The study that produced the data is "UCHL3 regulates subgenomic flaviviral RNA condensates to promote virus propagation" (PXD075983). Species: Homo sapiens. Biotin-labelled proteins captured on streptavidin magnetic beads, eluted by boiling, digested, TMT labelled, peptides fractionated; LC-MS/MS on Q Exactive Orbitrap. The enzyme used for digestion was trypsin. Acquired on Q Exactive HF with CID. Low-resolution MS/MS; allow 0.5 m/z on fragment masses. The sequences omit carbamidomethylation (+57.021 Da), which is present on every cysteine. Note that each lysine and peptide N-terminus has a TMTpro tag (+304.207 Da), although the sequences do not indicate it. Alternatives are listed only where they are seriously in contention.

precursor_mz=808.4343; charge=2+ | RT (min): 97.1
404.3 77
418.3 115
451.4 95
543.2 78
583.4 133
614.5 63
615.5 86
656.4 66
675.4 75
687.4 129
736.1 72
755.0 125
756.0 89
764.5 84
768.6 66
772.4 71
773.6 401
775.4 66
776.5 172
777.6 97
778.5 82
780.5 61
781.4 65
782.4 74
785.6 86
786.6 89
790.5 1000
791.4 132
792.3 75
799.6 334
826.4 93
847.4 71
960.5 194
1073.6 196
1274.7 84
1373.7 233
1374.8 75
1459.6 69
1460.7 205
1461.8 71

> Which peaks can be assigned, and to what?
* 543.2 = y5
* 656.4 = y6 +L
* 826.4 = y8 +GL
* 418.3 = b1 +L
* 675.4 = b3 +QE
* 790.5 = b4 +D
* 847.4 = b5 +G
* 960.5 = b6 +L
* 1073.6 = b7 +L
* 1274.7 = b9 +SN
* 1373.7 = b10 +V
* 1460.7 = b11 +S
* 772.4 = b4-18
* 799.6 = precursor-18^2
* 791.4 = b4 isotope
* 1374.8 = b10 isotope
* 1461.8 = b11 isotope

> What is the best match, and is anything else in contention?
LQEDGLLSNVSH 0.99